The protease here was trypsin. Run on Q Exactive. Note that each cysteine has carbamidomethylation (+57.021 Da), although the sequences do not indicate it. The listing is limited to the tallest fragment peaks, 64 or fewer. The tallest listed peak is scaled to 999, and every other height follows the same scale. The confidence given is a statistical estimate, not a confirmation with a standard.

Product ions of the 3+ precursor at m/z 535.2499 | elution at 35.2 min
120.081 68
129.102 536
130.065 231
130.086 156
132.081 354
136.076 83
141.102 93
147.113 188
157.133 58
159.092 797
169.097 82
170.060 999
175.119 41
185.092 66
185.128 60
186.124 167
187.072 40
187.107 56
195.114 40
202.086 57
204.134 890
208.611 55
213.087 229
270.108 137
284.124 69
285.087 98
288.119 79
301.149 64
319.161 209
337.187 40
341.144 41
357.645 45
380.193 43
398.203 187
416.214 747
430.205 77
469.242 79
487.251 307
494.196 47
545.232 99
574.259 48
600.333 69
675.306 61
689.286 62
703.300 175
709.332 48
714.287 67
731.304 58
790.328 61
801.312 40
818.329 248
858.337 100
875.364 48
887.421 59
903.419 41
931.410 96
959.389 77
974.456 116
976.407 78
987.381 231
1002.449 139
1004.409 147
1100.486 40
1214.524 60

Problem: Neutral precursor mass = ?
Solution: From (m/z − 1.00728) × 3 we get 1602.728 Da.

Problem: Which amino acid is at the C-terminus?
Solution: That is lysine (K).

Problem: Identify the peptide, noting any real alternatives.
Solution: WDGRTDSGEIAPDGK
Certainty: high
Runners-up: n/a

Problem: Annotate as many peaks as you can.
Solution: 129.102 y1-H2O, 130.086 y1-NH3, 141.102 internal AP-CO, 147.113 y1, 157.133 internal IA-CO, 159.092 W immonium, 169.097 internal AP, 185.092 internal PD-CO, 185.128 internal IA, 186.124 y2-H2O, 187.072 internal GE, 187.107 y2-NH3, 204.134 y2, 208.611 y4++, 213.087 internal PD, 270.108 internal PDG, 284.124 internal APD, 301.149 y3-H2O, 319.161 y3, 341.144 internal APDG, 357.645 b6-NH3++, 398.203 y4-H2O, 416.214 y4, 430.205 internal DGRT, 469.242 y5-H2O, 487.251 y5, 494.196 b9-NH3++, 600.333 y6, 709.332 y14++, 714.287 b6-NH3, 731.304 b6, 801.312 b7-NH3, 858.337 b8-NH3, 875.364 b8, 976.407 a9, 987.381 b9-NH3, 1004.409 b9

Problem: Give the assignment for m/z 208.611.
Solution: The peak at m/z 208.611 is y4++: the last 4 residues (PDGK), charge 2+.

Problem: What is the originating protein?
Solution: OmpA family protein (TDE_2028, Q73L37), residues 403 to 417.